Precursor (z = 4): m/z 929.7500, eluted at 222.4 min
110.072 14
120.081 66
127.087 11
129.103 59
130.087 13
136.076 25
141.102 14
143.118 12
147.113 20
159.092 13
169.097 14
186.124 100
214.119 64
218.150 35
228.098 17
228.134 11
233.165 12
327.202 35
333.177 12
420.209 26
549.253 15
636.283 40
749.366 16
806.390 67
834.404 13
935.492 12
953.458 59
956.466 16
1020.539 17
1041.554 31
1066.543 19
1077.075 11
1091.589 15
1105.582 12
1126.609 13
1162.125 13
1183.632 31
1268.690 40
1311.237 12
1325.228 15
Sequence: NVIISSAAERPLEIRGPYDVANLGLLFGLSESDAK at M+1
How sure: 0.90
Mods: none
Molecular formula: C165H268N44O53
Theoretical neutral mass: 3713.9628 Da
Intensity explained: 75%
Species: Homo sapiens
Order not shown by the fragments: N1-V2, I4-A21, L23-G24
Annotated peaks: 120.081 = immonium F, 129.103 = y1-18, 130.087 = y1-17, 136.076 = immonium Y, 147.113 = y1, 186.124 = a2, 214.119 = b2, 218.150 = y2, 228.134 = internal-NL, 327.202 = b3, 333.177 = y3, 420.209 = y4, 549.253 = y5, 636.283 = y6, 749.366 = y7, 806.390 = y8, 953.458 = y9, 1066.543 = y10, 1126.609 = b21(2+), 1183.632 = b22(2+), 1268.690 = b24(2+), 1325.228 = b25(2+)

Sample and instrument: The biological source of the sample is Homo sapiens. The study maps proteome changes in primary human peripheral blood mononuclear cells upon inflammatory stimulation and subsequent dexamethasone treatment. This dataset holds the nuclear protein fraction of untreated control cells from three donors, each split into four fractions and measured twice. The sample: material: peripheral blood mononuclear cells; treatment: untreated control; extract: nuclear proteins; method: Q Exactive LC-MS/MS. Protein cleavage by trypsin. The peptide ions were fragmented by HCD.